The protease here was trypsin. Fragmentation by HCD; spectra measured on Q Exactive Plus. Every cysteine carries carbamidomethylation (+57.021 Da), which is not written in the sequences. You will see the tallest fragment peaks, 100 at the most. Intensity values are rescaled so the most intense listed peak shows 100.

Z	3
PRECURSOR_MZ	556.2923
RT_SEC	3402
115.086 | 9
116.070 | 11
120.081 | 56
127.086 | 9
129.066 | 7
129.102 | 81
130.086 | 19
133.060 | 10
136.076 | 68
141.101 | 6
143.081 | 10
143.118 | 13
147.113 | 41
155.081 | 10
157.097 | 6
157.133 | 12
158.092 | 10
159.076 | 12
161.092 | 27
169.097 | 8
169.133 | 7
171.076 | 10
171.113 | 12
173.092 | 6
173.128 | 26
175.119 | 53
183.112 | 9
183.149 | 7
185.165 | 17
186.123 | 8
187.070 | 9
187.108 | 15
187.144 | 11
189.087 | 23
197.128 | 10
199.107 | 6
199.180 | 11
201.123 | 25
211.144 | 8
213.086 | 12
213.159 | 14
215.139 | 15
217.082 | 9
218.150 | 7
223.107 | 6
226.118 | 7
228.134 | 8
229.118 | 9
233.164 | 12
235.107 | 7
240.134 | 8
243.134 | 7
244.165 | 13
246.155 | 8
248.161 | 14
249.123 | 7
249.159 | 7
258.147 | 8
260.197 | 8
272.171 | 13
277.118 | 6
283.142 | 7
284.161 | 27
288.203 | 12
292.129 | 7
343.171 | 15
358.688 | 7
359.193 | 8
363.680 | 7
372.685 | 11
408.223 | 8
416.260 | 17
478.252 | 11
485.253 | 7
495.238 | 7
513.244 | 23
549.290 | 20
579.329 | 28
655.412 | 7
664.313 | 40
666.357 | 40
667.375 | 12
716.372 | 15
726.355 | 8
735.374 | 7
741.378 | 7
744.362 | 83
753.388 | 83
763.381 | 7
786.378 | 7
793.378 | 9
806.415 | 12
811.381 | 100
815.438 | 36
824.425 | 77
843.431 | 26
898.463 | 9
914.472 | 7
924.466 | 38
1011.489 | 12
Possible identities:
1. ARN(+0.98)SLSGGVASSYQLR: 85%
2. another sequence or form: 15%
Formula: C69H115N23O25; Calculated monoisotopic mass: 1665.8434 Da; Intensity explained: 36%; Bond coverage: 9 of 15; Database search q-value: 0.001; Measured neutral mass: 1665.855 Da
Fragment annotation: 136.076 = imm Y, 158.092 = y1-NH3, 175.119 = y1, 228.134 = internal GVA, 240.134 = internal LSG-H2O, 258.147 = internal LSG, 288.203 = y2, 343.171 = b3, 363.680 = b8-H2O++, 372.685 = b8++, 416.260 = y3, 579.329 = y4, 666.357 = y5, 716.372 = a8, 726.355 = b8-H2O, 735.374 = y6-H2O, 744.362 = b8, 753.388 = y6, 806.415 = y7-H2O, 815.438 = a9, 824.425 = y7, 843.431 = b9, 914.472 = b10